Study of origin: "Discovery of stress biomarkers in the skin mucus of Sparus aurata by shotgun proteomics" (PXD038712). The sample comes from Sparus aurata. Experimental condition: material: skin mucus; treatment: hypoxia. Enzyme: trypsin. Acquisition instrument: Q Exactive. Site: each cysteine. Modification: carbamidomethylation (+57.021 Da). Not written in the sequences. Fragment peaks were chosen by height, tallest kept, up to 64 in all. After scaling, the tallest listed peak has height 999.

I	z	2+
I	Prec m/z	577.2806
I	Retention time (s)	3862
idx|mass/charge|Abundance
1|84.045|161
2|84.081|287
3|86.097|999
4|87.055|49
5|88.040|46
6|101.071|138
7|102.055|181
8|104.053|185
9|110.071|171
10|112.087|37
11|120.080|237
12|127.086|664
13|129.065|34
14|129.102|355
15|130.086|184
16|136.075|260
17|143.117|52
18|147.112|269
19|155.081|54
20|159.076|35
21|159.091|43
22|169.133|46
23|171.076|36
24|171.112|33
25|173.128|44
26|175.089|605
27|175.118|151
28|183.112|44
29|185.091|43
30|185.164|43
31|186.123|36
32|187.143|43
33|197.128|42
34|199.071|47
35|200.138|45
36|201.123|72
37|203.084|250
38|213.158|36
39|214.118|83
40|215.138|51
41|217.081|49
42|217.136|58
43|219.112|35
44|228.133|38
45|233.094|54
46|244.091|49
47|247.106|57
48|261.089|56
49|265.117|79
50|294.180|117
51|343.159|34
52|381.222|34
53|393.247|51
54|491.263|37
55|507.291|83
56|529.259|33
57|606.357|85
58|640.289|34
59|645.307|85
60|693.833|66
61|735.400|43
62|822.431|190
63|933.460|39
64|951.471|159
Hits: {"AMESEVNVFK": "confident"}
Mods: none
Chemical formula: C50H80N12O17S
Calculated mass: 1152.5485 Da
Explained intensity: 46%
Protein match: THO complex 5 (THOC5, A0A671W2X4)
Protein's organism: Sparus aurata
Order not shown by the fragments: A1-M2
Peak identities:
84.045 immonium E-H2O
84.081 immonium K-NH3
87.055 immonium N
102.055 immonium E
104.053 immonium M
120.080 immonium F
129.102 y1-H2O
130.086 y1-NH3
147.112 y1
175.089 a2
203.084 b2
294.180 y2
343.159 int EVN
393.247 y3
507.291 y4
606.357 y5
735.400 y6
822.431 y7
933.460 y8-H2O
951.471 y8